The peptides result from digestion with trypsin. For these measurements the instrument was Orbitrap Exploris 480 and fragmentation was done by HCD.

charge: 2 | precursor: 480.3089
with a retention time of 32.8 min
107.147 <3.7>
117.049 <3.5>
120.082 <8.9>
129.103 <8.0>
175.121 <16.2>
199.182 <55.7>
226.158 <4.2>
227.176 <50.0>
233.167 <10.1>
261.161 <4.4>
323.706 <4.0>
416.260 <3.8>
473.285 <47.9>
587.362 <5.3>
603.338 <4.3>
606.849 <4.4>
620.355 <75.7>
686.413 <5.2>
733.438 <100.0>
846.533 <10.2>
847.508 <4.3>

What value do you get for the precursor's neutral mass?
958.603 Da [(m/z − 1.00728) × 2].

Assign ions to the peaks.
175.121 [y1], 416.260 [y4], 473.285 [y5], 620.355 [y6], 733.438 [y7], 227.176 [b2], 199.182 [a2], 233.167 [internal LF-CO], 261.161 [internal LF], 120.082 [immonium F]

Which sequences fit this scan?
LLLFGGAIR
P(correct): 0.99
Also possible: none

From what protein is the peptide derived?
Peptide chain release factor 3 (prfC, A0A8S0Y386), residues 54 to 62.